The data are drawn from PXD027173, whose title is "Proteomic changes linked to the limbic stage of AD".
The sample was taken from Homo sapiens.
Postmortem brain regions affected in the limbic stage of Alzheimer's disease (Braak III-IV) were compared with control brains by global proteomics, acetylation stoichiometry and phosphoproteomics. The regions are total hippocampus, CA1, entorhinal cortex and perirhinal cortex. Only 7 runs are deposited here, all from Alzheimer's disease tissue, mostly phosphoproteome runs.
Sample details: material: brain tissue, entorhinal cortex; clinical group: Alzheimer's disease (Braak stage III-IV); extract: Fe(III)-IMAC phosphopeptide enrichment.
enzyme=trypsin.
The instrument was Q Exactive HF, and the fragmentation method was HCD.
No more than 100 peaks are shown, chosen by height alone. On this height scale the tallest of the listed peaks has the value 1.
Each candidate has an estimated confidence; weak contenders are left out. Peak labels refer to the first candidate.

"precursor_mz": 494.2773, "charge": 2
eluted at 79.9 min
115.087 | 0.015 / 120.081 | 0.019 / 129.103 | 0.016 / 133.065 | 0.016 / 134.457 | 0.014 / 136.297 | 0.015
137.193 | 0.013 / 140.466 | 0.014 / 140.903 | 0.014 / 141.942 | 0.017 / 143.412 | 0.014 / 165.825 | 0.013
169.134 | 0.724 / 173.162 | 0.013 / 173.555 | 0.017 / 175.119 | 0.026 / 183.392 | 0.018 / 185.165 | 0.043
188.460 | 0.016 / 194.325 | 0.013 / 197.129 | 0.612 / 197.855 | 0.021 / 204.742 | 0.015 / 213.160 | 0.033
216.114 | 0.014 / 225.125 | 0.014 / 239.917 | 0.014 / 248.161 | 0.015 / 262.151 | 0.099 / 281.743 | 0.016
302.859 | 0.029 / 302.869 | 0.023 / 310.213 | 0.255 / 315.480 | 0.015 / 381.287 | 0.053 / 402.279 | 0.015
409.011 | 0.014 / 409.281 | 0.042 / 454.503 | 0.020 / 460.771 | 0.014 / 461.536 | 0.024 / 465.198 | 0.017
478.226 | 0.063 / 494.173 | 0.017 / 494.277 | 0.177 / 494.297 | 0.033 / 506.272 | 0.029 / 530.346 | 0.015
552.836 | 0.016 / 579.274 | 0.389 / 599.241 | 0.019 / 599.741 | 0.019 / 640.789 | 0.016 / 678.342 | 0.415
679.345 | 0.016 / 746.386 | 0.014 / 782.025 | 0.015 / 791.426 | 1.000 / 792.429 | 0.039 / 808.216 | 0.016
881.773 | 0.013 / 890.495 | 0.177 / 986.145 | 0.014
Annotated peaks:
175.119  y1+ +R
262.151  y2+ +S
478.226  y4+ +SE
579.274  y5+ +T
678.342  y6+ +V
791.426  y7+ +L
890.495  y8+ +V
197.129  b2+ +PV
310.213  b3+ +L
409.281  b4+ +V
169.134  a2+
381.287  a4+
494.277  precursor++
185.165  VL-CO internal
213.160  VL internal
679.345  y6+ iso1
792.429  y7+ iso1
Leading candidate: PVLVTSESR (near certain)
Theoretical neutral mass: 986.5397 Da | Bond coverage: 7 of 8 | From protein: Ankyrin-2 (ANK2, Q01484) | Taxon: Homo sapiens